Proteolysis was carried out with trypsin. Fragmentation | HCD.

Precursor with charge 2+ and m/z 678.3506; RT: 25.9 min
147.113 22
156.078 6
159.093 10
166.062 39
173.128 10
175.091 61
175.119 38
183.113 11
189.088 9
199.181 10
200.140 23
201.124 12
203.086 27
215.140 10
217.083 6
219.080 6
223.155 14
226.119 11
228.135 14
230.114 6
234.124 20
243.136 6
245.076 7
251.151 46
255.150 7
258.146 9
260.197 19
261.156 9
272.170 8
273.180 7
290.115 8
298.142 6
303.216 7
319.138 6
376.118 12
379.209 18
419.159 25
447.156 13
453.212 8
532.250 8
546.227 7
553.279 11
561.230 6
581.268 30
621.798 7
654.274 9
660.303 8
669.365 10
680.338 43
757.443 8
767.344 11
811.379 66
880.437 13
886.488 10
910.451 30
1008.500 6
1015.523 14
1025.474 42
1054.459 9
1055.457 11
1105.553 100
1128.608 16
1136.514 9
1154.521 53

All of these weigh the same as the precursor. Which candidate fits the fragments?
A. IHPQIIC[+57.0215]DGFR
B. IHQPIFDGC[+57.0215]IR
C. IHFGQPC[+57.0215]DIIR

Option A, IHPQIIC[+57.0215]DGFR.

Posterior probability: 99%
What each peak is: y1 at 175.119, a2 at 223.155, b2 at 251.151, y3 at 379.209, y9^2 at 553.279, y10^2 at 621.798, y5 at 654.274, y6 at 767.344, y7 at 880.437, y8 at 1008.500, y9 at 1105.553
Probably co-isolated: AMEDVMVQYDR, charge 2, m/z 678.80; its peaks: b2 at 203.086, b4 at 447.156, y3 at 453.212, b5 at 546.227, y4 at 581.268, y5 at 680.338, y6 at 811.379, y7 at 910.451, y8 at 1025.474, y9 at 1154.521